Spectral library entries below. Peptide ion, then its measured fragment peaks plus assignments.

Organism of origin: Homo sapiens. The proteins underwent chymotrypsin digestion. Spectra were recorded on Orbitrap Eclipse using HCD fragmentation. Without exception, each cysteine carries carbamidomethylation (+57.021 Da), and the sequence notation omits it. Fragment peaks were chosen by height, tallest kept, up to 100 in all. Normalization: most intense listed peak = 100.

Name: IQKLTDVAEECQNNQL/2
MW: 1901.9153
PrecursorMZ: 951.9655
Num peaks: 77
120.08 7
129.07 7
129.10 38
131.12 15
132.10 5 y1
133.04 7 C(cam) immonium
136.08 6
148.57 6
148.61 5
148.63 22
148.65 100
148.67 24
148.69 7
155.08 10
171.08 16
172.23 6
178.05 8
181.06 7
181.56 24
197.13 10
201.09 8
204.96 7
210.03 8
224.27 6
225.12 17 b2-17
229.09 13
239.15 13
240.13 17
242.15 76 b2
242.18 9
243.11 23
243.14 18 y2-17
257.16 9
260.16 15 y2
272.07 10
289.10 23
298.14 7 internal TDV-18
316.15 11 internal TDV
330.17 7
335.18 7
339.17 14
343.23 10 internal KLT
370.25 19 b3
401.12 9
403.14 12 internal CQN
409.16 8
429.24 10
434.13 9
458.26 9 internal KLTD
465.32 16 b4-18
468.19 8
471.22 11 y4-17
483.33 34 b4
495.22 9
500.16 15
557.33 23
584.38 13 b5
598.30 10
600.38 8
628.37 8
645.26 15
668.37 10
685.39 19
699.41 21 b6
770.46 12
798.47 23 b7
825.92 10
839.37 15
869.51 16 b8
886.45 15
934.44 12
998.54 15 b9
999.57 12
1127.61 12 b10
1286.62 9
1287.65 9
1532.17 11
P(correct): 99%

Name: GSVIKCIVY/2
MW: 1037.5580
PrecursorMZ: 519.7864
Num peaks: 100
120.08 38
123.04 7
129.10 60
132.10 15
136.06 6
136.08 63 Y immonium
145.06 7 b2
149.04 13
156.08 6
157.10 6
157.13 12
159.08 7
165.05 66
166.06 7
166.09 25
167.06 14
169.13 11
171.11 7
173.13 11
181.57 12
182.08 100 y1
183.11 6
183.15 9
185.09 10
185.13 8
185.16 10
187.14 10
188.07 21
197.13 11
200.10 13
201.12 10
203.10 7
205.10 29
213.16 8
215.14 15
226.12 46 b3-18
228.13 9
229.09 7
229.12 10
240.13 7
242.19 13
243.13 8
244.09 8
244.13 27 b3
246.13 16
251.15 9
256.13 6
258.15 6
274.12 27
281.15 14 y2
284.20 6
293.69 14
298.14 7
299.06 54
300.16 6
302.15 12
306.15 16
317.11 7
320.21 8
329.22 8 a4
331.14 7
344.98 8
345.98 8
355.14 7
356.71 9
357.21 20 b4
365.72 44
373.19 10 internal CIV
374.22 11
402.22 21 internal IKC
406.12 7
416.04 17
430.21 20
473.29 11
474.21 12
484.19 10
485.31 13 b5
487.31 15
492.22 6
501.29 41 internal VIKC
502.20 29
502.28 10
515.30 10 internal IKCI
529.29 8
554.33 11
586.38 11
614.37 17
627.33 13 b6-18
630.34 6
645.34 81 b6
667.41 26
682.36 10 y5
730.43 15 a7
740.42 8 b7-18
744.41 13
758.42 68 b7
778.42 6 y6-17
795.44 12 y6
857.49 23 b8
930.53 12
P(correct): 99%

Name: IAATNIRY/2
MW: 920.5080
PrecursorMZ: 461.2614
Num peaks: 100
120.08 8
129.10 18
132.10 2
133.04 2
136.08 15 Y immonium
143.12 2
145.10 2 internal AT-28
157.13 35 a2
162.02 1
165.05 8
166.09 3
173.09 2 internal AT
173.13 8
179.05 5
181.57 2
182.08 20 y1
185.13 31 b2
185.17 2
188.07 2
193.10 9
197.10 1
199.18 1
200.14 3 internal NI-28
201.12 4
207.11 2
214.13 2
215.14 2
216.10 3 internal TN
226.12 3 internal AAT-18
228.13 2 internal NI
239.10 11
240.13 2
244.13 1 internal AAT
251.15 2
253.17 2
256.17 3 b3
269.12 2 internal ATN-18
287.14 3 internal ATN
321.16 2 y2-17
327.21 2
338.18 4 y2
344.17 2
358.17 2 internal AATN
360.20 3 y6-18^2
362.18 5
367.21 1
372.22 2
395.72 2 y7-18^2
400.22 2 internal ATNI
410.25 3
430.23 1
434.24 2 y3-17
443.26 1 a5
451.27 6 y3
471.25 2 b5
503.29 3
512.30 2
527.29 3
539.30 2
548.29 3 y4-17
554.34 5
555.34 8
556.33 5
557.32 2
565.31 14 y4
574.33 13
577.31 2
578.31 2
582.34 10
583.34 17
600.32 3
601.32 3
624.34 1
627.36 3
636.35 2
638.37 3
639.36 3
645.37 9
648.35 2 y5-18
649.34 2
653.41 6
654.41 20
666.36 31 y5
676.36 5
677.35 2
681.41 4
682.41 12
686.40 2
691.37 2
693.37 2
710.41 2
711.43 3
719.38 7 y6-18
720.38 10
737.39 100 y6
739.43 9
764.41 2
790.42 7 y7-18
791.41 4
808.43 93 y7
P(correct): 99%

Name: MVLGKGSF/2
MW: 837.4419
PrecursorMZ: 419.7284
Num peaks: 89
120.08 5 F immonium
129.10 40
132.10 1
136.08 3
141.10 4
143.12 15
149.02 3
155.12 2
156.08 10
158.10 40
166.09 6 y1
168.11 2
169.10 3
169.13 1
171.11 4
175.12 3
183.15 1
185.16 5
186.09 1
186.12 33
187.14 16
188.07 2
195.11 1
201.12 2
203.12 100 a2
213.16 2
214.12 1
215.14 5
223.16 2
225.13 3
226.12 1
228.13 1
231.12 14 b2
243.14 3 internal GKG
251.15 3
253.12 2 y2
254.15 1
261.13 2
269.16 2
271.14 2
273.16 2 internal KGS
279.15 1
281.20 1
283.14 1
291.17 2
292.13 2 y3-18
299.21 7 internal LGK
301.15 2
306.16 1
309.19 1
312.17 2
330.18 4 internal GKGS
338.22 5
348.19 1
356.23 13 internal LGKG
358.17 1
362.18 1
376.20 1
378.70 2
380.19 2
387.71 1
402.20 2
415.27 2
417.26 3
425.25 4
437.24 2
437.75 1
438.24 17 y4
443.26 11
451.23 1
455.30 2
460.22 2
461.27 2
477.25 3 y5-18
495.26 25 y5
511.29 1
530.34 5
542.33 2
562.33 1
564.32 2
590.33 8 y6-18
598.30 2
608.34 32 y6
645.37 7
669.34 4
689.39 1 y7-18
707.41 5 y7
717.39 1
774.41 11
P(correct): 99%